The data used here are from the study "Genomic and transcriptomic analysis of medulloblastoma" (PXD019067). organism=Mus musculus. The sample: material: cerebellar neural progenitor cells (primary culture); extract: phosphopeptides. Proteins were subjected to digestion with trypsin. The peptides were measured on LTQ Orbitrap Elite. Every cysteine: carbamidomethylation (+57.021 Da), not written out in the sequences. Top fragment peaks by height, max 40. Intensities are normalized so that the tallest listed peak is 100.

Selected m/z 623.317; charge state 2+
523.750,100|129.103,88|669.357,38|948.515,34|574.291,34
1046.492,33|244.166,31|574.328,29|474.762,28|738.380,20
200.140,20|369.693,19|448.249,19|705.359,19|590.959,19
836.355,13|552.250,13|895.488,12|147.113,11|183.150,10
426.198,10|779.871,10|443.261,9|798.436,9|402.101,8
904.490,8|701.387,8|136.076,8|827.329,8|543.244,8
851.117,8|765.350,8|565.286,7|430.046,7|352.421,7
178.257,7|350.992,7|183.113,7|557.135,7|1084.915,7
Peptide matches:
  AKPLS(ph)PEAQPK (99%)
Formula: C52H89N14O19P
Share of listed intensity explained: 67%
Bonds covered: 6 of 10
Protein match: RNA-binding protein 33 (Rbm33, Q9CXK9)
Fragment ions:
523.750,100 [y9++]|129.103,88 [y1-H2O]|669.357,38 [y6]|948.515,34 [y9-H3PO4]|574.291,34 [n/a]
1046.492,33 [y9]|244.166,31 [y2]|574.328,29 [parent-H3PO4++]|474.762,28 [y9-H3PO4++]|738.380,20 [y7-H3PO4]
200.140,20 [b2]|369.693,19 [y7-H3PO4++]|448.249,19 [n/a]|705.359,19 [n/a]|590.959,19 [n/a]
836.355,13 [y7]|552.250,13 [n/a]|895.488,12 [n/a]|147.113,11 [y1]|183.150,10 [n/a]
426.198,10 [int(PEAQ)]|779.871,10 [n/a]|443.261,9 [y4]|798.436,9 [n/a]|402.101,8 [n/a]
904.490,8 [b9-H3PO4]|701.387,8 [n/a]|136.076,8 [n/a]|827.329,8 [n/a]|543.244,8 [n/a]
851.117,8 [n/a]|765.350,8 [n/a]|565.286,7 [n/a]|430.046,7 [n/a]|352.421,7 [n/a]
178.257,7 [n/a]|350.992,7 [n/a]|183.113,7 [b2-NH3]|557.135,7 [n/a]|1084.915,7 [n/a]